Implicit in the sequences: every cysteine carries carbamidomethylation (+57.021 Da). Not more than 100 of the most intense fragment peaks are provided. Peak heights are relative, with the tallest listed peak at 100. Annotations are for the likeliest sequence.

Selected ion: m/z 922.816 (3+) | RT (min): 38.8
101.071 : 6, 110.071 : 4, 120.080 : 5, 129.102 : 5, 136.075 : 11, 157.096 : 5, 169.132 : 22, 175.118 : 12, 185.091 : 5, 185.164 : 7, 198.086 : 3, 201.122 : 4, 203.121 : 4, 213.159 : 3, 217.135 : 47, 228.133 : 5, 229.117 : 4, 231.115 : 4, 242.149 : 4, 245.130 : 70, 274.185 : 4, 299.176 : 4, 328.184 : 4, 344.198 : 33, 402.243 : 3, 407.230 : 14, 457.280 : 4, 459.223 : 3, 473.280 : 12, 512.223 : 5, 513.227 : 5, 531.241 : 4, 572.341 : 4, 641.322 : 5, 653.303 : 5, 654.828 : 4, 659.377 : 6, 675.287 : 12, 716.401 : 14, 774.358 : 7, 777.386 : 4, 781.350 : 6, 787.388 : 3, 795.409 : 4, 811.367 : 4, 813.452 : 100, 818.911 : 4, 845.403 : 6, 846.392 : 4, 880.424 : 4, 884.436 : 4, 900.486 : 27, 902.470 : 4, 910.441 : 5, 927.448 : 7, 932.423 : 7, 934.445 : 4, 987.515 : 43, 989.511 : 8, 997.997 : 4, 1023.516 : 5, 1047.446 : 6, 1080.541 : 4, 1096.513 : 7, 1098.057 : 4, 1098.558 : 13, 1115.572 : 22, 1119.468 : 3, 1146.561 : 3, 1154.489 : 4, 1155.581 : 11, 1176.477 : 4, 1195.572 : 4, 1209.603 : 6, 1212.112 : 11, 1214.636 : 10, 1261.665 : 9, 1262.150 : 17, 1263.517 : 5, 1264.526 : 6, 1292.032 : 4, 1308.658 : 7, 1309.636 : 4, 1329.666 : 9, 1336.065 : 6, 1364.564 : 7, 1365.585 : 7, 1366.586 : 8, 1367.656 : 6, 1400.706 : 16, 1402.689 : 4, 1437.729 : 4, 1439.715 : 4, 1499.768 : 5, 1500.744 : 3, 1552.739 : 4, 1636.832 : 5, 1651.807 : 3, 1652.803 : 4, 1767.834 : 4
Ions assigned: y1 at 175.118 | y2 at 274.185 | y3 at 402.243 | y4 at 473.280 | y5 at 572.341 | y6 at 659.377 | y7 at 716.401 | y8 at 813.452 | y8++ at 407.230 | y10 at 987.515 | y11 at 1115.572 | y12 at 1214.636 | y13 at 1329.666 | y14 at 1400.706 | y15 at 1499.768 | y16 at 1636.832 | y16++ at 818.911 | y17++ at 884.436 | y19++ at 997.997 | y22++ at 1155.581 | y23++ at 1212.112 | b2 at 245.130 | b3 at 344.198 | b4 at 457.280 | b8 at 900.486 | y11-NH3 at 1098.558 | y22-H2O++ at 1146.561 | b6-H2O at 641.322 | a2 at 217.135 | internal-SP-CO at 157.096 | internal-SP at 185.091 | internal-VI-CO at 185.164 | internal-SI at 201.122 | internal-MV-CO at 203.121 | internal-VI at 213.159 | internal-QV at 228.133 | internal-ID at 229.117 | internal-MV at 231.115 | internal-IQ at 242.149 | internal-VID at 328.184 | internal-MVID at 459.223 | imm(Q) at 101.071 | imm(H) at 110.071
What it could be:
1. IMVIDSIQVMHVADVQSSPGSVAQVR (99%)
Modified residues: none
Monoisotopic mass: 2765.4204 Da
Cleavages seen: 21 of 25
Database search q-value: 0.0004
Taxon: Vibrio cholerae
Measured neutral mass: 2765.426 Da
Order not fixed by the main ion series: I1-M2, D5-I7

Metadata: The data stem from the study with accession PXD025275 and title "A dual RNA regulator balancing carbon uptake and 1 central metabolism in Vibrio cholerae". The sample was sourced from Vibrio cholerae O1 biovar El Tor str. N16961. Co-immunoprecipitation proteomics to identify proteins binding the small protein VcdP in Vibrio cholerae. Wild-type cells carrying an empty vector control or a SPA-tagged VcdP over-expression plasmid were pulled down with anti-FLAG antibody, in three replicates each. Anti-FLAG co-immunoprecipitation from mid-log LB cultures; SP3 cleanup, reduction, alkylation, trypsin digestion; nanoLC on Acclaim PepMap C18 (50 cm) coupled to Q Exactive Plus; Proteome Discoverer SequestHT search. For digestion, trypsin was used. Note that the data were acquired on Q Exactive Plus with HCD fragmentation.